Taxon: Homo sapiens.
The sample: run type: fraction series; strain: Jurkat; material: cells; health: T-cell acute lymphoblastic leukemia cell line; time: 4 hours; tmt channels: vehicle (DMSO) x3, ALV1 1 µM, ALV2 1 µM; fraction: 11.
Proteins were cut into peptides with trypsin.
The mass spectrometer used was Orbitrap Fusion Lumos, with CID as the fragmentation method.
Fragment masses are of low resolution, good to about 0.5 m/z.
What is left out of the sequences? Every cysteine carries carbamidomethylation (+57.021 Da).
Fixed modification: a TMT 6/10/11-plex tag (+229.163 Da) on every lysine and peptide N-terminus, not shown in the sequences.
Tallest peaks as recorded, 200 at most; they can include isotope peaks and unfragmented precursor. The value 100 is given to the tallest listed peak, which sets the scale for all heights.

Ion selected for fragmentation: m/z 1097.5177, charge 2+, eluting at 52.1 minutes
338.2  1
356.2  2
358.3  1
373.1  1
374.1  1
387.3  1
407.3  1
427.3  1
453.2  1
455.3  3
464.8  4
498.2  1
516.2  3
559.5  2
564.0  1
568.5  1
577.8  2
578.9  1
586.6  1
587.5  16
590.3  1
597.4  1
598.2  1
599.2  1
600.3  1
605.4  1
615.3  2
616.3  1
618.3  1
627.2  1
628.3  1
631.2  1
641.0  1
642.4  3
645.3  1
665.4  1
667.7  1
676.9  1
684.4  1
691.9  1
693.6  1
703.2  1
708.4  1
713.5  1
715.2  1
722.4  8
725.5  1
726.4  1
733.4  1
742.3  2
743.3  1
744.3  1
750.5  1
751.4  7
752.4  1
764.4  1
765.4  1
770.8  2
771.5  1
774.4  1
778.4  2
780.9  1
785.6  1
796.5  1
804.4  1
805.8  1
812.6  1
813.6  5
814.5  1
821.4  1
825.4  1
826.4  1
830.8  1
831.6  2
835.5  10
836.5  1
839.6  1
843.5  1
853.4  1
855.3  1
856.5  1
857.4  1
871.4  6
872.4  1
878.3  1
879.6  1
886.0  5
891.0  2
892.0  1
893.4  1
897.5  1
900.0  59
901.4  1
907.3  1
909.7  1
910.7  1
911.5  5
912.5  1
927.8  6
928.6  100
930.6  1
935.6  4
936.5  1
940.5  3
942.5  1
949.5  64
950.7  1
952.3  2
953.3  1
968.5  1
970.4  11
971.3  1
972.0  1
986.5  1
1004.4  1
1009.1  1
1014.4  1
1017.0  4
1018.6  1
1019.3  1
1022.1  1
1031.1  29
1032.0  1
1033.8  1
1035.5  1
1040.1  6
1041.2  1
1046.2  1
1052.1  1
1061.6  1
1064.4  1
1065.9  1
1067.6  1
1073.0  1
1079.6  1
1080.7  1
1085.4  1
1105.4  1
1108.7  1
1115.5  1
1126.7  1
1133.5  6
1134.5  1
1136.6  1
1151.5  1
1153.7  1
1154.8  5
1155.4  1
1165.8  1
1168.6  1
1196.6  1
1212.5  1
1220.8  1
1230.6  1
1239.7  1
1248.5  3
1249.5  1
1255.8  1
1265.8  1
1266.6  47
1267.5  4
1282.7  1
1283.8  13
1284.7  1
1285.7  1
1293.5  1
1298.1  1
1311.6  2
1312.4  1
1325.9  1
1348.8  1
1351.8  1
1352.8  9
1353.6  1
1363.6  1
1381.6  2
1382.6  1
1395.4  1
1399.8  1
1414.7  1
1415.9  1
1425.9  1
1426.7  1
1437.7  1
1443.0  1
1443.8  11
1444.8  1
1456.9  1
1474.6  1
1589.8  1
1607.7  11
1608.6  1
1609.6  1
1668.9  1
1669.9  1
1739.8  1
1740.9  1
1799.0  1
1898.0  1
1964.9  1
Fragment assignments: y6 (751.4); y10 (1266.6); y13 (1607.7); b1 (587.5); b3 (813.6); b4 (928.6); b6 (1154.8); b7 (1283.8); b7^2 (642.4); b8 (1443.8); b8^2 (722.4); b10^2 (835.5); b11^2 (900.0); b12^2 (949.5); b13^2 (1031.1); y10-H2O (1248.5); b12-H2O^2 (940.5); y6 13C (752.4); b3 13C (814.5); y10-H2O 13C (1249.5); y10 13C (1267.5); b7 13C (1284.7); b8 13C (1444.8); y13 13C (1608.6)
Proposed peptide: KPEDPEECPEEVYD, probability 99%
Molecular formula: C89[13C]8H146N18[15N]2O35S | Precursor error: +0.9 ppm | Explained intensity: 71% | Cleavages seen: 10 of 13 | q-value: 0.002 | Source protein: PSME3-interacting protein (PSME3IP1, Q9GZU8) | Location: 37-50